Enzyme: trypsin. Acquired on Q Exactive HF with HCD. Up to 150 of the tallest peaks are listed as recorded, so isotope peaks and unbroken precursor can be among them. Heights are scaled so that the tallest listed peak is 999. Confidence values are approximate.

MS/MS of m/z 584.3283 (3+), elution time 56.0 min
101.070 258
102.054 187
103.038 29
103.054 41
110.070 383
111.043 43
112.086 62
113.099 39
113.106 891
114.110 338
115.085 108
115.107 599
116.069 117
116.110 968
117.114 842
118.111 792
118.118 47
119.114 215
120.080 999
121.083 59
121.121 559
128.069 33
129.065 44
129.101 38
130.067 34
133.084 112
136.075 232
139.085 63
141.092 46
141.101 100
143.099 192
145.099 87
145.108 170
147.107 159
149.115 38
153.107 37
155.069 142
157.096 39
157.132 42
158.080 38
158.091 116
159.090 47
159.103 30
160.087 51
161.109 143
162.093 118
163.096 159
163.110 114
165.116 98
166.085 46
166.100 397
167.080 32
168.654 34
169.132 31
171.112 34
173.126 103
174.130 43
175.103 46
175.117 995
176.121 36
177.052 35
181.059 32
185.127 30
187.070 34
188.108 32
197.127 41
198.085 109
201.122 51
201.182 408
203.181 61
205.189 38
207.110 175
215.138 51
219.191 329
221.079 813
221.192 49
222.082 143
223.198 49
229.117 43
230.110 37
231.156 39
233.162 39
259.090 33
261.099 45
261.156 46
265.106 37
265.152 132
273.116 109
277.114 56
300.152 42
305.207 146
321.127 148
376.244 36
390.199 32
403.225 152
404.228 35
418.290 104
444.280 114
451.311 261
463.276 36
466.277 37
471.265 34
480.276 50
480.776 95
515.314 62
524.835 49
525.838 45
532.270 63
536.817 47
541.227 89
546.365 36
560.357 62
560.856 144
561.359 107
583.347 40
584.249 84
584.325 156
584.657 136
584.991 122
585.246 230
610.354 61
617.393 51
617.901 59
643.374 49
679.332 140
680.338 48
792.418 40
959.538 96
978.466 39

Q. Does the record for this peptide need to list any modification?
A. Yes: an iTRAQ 8-plex tag on the N-terminus.

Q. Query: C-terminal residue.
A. That is arginine (R).

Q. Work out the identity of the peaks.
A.
m/z 175.117: y1
m/z 403.225: y3
m/z 532.270: y4
m/z 679.332: y5
m/z 792.418: y6
m/z 978.466: y8
m/z 231.156: b1^2
m/z 959.538: b6
m/z 480.276: b6^2
m/z 536.817: b7^2
m/z 610.354: b8^2
m/z 158.091: y1-17
m/z 273.116: y2-17
m/z 515.314: b2-17
m/z 643.374: b3-17
m/z 471.265: b6-18^2
m/z 584.325: p^3
m/z 101.070: immonium Q
m/z 102.054: immonium E
m/z 112.086: immonium R-17
m/z 305.207: intact tag
m/z 113.106: reporter
m/z 114.110: reporter
m/z 115.107: reporter
m/z 116.110: reporter
m/z 117.114: reporter
m/z 118.111: reporter
m/z 118.118: reporter
m/z 119.114: reporter
m/z 121.121: reporter
m/z 176.121: y1 iso1
m/z 404.228: y3 iso1
m/z 584.657: p^3 iso1
m/z 584.991: p^3 iso2
m/z 680.338: y5 iso1

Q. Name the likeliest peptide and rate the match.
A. [iTRAQ8plex]-RAQLGEIFELDR (near certain)